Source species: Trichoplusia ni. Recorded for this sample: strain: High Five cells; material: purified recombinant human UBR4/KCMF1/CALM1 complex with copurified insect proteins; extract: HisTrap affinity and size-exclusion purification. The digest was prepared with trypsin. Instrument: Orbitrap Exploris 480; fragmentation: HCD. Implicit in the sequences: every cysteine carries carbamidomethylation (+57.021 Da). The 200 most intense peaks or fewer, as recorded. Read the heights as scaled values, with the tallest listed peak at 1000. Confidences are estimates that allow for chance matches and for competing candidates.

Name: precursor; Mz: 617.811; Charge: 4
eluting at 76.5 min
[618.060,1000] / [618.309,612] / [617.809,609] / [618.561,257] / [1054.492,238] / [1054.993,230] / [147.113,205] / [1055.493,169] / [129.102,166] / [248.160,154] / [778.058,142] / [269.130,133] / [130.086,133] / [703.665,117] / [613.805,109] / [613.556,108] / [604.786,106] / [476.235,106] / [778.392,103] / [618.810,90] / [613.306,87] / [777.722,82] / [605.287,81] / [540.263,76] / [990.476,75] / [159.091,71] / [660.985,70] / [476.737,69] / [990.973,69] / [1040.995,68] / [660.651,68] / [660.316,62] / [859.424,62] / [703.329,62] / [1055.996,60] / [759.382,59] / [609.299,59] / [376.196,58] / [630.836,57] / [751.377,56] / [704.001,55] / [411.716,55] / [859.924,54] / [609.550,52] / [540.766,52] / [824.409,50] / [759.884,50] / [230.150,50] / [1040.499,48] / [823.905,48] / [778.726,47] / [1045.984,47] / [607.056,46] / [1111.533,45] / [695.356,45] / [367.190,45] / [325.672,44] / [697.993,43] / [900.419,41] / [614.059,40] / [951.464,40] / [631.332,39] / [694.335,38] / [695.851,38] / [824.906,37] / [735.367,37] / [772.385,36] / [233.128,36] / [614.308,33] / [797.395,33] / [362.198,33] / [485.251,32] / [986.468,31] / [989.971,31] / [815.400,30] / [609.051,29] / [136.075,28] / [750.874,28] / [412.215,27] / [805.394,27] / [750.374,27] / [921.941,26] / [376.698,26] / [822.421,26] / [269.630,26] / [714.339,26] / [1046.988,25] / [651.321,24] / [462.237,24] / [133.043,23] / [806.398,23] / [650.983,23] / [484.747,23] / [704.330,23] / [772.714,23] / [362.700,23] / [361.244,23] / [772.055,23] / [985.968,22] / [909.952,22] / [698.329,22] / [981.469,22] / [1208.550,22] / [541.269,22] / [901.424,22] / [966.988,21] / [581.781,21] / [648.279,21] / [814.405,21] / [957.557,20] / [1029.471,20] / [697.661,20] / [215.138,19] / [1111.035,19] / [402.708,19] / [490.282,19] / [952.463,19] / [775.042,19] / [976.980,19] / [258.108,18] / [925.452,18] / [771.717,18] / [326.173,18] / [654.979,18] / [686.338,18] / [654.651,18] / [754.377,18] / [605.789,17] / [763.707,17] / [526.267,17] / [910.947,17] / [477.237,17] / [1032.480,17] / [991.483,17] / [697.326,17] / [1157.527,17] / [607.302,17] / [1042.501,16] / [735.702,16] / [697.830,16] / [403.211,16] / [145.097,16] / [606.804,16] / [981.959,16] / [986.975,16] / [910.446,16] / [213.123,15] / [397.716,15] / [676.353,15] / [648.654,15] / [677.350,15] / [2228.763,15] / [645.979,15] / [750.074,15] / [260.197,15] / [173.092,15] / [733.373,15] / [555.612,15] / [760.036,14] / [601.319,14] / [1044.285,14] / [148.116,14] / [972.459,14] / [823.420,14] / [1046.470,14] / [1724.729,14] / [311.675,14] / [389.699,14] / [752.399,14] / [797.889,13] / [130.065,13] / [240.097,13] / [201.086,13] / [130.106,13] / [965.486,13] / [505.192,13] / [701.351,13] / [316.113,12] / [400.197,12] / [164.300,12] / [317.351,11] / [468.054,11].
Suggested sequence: HQRDLTAEQEWLREGEELTK
Probability: 99%
Modifications: none
Formula: C105H166N32O37
Calculated mass: 2467.2092 Da
Share of listed intensity explained: 78%
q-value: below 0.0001
Organism: Trichoplusia ni
Observed mass: 2467.215 Da
Ions assigned: 129.102 is y1-H2O, 130.086 is y1-NH3, 130.106 is y1-H2O isotope, 145.097 is internal TA-CO, 147.113 is y1, 148.116 is y1 isotope, 159.091 is W immonium, 173.092 is internal TA, 201.086 is internal AE, 215.138 is internal LT, 230.150 is y2-H2O, 240.097 is internal EQ-H2O, 248.160 is y2, 258.108 is internal EQ, 269.130 is b4 2+, 269.630 is b4 2+ isotope, 316.113 is internal EGE, 325.672 is b5 2+, 326.173 is b5 2+ isotope, 361.244 is y3, 367.190 is b6-H2O 2+, 376.196 is b6 2+, 376.698 is b6 2+ isotope, 402.708 is b7-H2O 2+, 403.211 is b7-H2O 2+ isotope, 411.716 is b7 2+, 412.215 is b7 2+ isotope, 476.235 is b8 2+, 476.737 is b8 2+ isotope, 477.237 is b8 2+ 2nd isotope, 490.282 is y4, 540.263 is b9 2+, 540.766 is b9 2+ isotope, 541.269 is b9 2+ 2nd isotope, 601.319 is y5-H2O, 604.786 is b10 2+, 605.287 is b10 2+ isotope, 605.789 is b10 2+ 2nd isotope, 613.306 is parent-H2O 4+, 613.556 is parent-NH3 4+, 613.805 is parent-NH3 4+ isotope, 614.059 is parent-NH3 4+ 2nd isotope, 614.308 is parent-NH3 4+ 3rd isotope, 617.809 is parent 4+, 618.060 is parent 4+ isotope, 618.309 is parent 4+ 2nd isotope, 618.561 is parent 4+ 3rd isotope, 630.836 is y10 2+, 631.332 is y10 2+ isotope, 660.316 is b16 3+, 660.651 is b16 3+ isotope, 660.985 is b16 3+ 2nd isotope, 676.353 is y6, 695.356 is y11 2+, 695.851 is y11 2+ isotope, 703.329 is b17 3+, 703.665 is b17 3+ isotope, 704.001 is b17 3+ 2nd isotope, 704.330 is b17 3+ 3rd isotope, 733.373 is b6-H2O, 750.374 is y12-H2O 2+, 750.874 is y12-NH3 2+, 751.377 is b6, 754.377 is b12 2+, 759.382 is y12 2+, 759.884 is y12 2+ isotope, 777.722 is y19 3+, 778.058 is y19 3+ isotope, 778.392 is y19 3+ 2nd isotope, 778.726 is y19 3+ 3rd isotope, 805.394 is y7, 806.398 is y7 isotope, 815.400 is y13-NH3 2+, 822.421 is b7, 823.420 is b7 isotope, 823.905 is y13 2+, 824.409 is y13 2+ isotope, 824.906 is y13 2+ 2nd isotope, 859.424 is y14 2+, 859.924 is y14 2+ isotope, 909.952 is y15 2+, 910.446 is y15 2+ isotope, 910.947 is y15 2+ 2nd isotope, 925.452 is b15 2+, 951.464 is b8, 952.463 is b8 isotope, 981.469 is b16-NH3 2+, 989.971 is b16 2+, 1045.984 is b17-NH3 2+, 1054.492 is b17 2+, 1054.993 is b17 2+ isotope, 1055.493 is b17 2+ 2nd isotope, 1055.996 is b17 2+ 3rd isotope, 1111.035 is b18 2+, 1111.533 is b18 2+ isotope